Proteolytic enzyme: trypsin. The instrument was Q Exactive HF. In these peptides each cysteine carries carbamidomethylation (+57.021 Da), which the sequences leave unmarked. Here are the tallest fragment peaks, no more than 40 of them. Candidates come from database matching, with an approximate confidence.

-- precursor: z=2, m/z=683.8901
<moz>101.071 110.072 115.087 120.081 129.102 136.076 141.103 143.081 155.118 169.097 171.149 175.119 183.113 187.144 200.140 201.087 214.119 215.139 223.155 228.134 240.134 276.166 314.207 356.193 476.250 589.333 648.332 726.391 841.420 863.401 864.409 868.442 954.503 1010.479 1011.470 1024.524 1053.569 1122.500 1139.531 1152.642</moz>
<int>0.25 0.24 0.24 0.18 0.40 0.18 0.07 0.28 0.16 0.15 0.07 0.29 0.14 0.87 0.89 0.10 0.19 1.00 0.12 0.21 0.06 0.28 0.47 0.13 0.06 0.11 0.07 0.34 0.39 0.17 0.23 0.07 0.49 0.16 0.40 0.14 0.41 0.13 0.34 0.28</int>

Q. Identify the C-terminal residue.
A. Arginine, symbol R.

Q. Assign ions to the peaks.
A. 175.12 [y_1+ +R]; 276.17 [y_2+ +T]; 476.25 [y_4+ +AE]; 589.33 [y_5+ +L]; 726.39 [y_6+ +H]; 841.42 [y_7+ +D]; 954.50 [y_8+ +L]; 1053.57 [y_9+ +V]; 1152.64 [y_10+ +V]; 215.14 [b_2+ +TL]; 314.21 [b_3+ +V]; 187.14 [a_2+]; 201.09 [int. AE]; 110.07 [imm(H)]

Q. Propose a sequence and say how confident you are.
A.
- TLVVLDHLAETR	0.99

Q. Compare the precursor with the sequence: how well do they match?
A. Since the calculated m/z is 683.8881, the error works out to +2.9 ppm.

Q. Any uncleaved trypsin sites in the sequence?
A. None.